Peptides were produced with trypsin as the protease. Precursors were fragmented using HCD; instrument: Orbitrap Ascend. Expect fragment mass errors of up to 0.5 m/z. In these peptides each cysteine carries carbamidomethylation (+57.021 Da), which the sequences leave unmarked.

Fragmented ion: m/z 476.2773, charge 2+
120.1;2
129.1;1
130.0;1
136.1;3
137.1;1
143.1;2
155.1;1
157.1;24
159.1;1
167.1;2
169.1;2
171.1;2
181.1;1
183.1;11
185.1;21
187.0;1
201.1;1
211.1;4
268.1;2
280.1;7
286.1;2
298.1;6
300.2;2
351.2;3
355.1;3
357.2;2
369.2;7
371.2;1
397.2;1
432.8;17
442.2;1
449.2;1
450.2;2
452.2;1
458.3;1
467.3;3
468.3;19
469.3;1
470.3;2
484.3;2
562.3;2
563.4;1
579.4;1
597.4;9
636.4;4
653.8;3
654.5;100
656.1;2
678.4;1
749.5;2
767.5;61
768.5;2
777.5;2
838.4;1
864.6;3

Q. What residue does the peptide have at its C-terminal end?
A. R (arginine).

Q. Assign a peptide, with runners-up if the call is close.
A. {"SPLGEVAIR(+10)": "99%"}

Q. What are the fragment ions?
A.
157.1,a2
185.1,b2 or y1
351.2,y3-H2O
355.1,b4
369.2,y3
432.8,y8 2+
468.3,y4
469.3,y4 M+1
597.4,y5
654.5,y6
767.5,y7
768.5,y7 M+1
864.6,y8

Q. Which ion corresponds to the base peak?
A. m/z 654.5 is y6: the last 6 residues (GEVAIR), charge 1+.